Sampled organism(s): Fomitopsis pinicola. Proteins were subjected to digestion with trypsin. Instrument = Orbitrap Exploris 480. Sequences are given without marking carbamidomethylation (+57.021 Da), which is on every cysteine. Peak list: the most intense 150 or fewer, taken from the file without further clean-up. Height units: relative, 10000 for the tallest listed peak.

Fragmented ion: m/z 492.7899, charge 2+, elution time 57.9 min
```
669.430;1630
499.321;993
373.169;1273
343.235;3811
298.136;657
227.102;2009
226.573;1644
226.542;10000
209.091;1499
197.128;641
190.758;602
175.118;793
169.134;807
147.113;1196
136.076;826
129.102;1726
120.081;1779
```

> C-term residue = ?
Lysine, symbol K.

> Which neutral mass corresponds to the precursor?
983.565 Da, where the mass equals 2 times (m/z − 1.00728).

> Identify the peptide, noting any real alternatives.
[+42.0106]-TTAGLGVPVK [0.99]

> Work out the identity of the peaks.
y3 (343.235) | b2-H2O (227.102) | y1-H2O (129.102) | y7 (669.430) | b4 (373.169) | y1 (147.113) | y5 (499.321) | b3-H2O (298.136)

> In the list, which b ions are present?
b4.

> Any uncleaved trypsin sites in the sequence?
The peptide contains none.

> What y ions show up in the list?
y1, y3, y5 and y7.